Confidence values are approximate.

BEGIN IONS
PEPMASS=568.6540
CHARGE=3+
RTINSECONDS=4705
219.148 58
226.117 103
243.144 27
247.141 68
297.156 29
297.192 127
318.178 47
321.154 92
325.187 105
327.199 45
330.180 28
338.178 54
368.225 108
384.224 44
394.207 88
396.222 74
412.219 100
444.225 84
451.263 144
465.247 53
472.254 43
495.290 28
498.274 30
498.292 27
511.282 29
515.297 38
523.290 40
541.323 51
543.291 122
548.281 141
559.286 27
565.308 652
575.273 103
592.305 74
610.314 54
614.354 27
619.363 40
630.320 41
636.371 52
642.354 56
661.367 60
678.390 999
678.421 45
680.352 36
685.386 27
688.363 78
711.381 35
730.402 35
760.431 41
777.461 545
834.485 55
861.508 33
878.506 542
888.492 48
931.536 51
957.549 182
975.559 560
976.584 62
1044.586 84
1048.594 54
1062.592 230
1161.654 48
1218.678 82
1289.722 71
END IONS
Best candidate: VFAPAGVSPTVLNLYR, 99%
PTMs: none; Formula: C80H126N20O21; Theoretical neutral mass: 1702.9406 Da; Matched intensity: 75%; Neutral mass: 1702.940 Da
Assignments: 219.148 = a2; 226.117 = internal PAG; 247.141 = b2; 297.156 = internal APAG; 318.178 = b3; 321.154 = y2-NH3; 325.187 = internal PAGV; 327.199 = internal VLN; 338.178 = y2; 412.219 = internal PAGVS; 451.263 = y3; 515.297 = a6; 523.290 = y9-NH3++; 543.291 = b6; 548.281 = y4-NH3; 565.308 = y4; 642.354 = b7; 661.367 = y5-NH3; 678.390 = y5; 685.386 = y13-NH3++; 711.381 = b8-H2O; 760.431 = y6-NH3; 777.461 = y6; 878.506 = y7; 957.549 = y8-H2O; 975.559 = y8; 1044.586 = y9-H2O; 1062.592 = y9; 1161.654 = y10; 1218.678 = y11; 1289.722 = y12

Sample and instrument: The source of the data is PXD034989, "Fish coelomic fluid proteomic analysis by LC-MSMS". The digest was prepared with trypsin. MS/MS acquired on timsTOF Pro.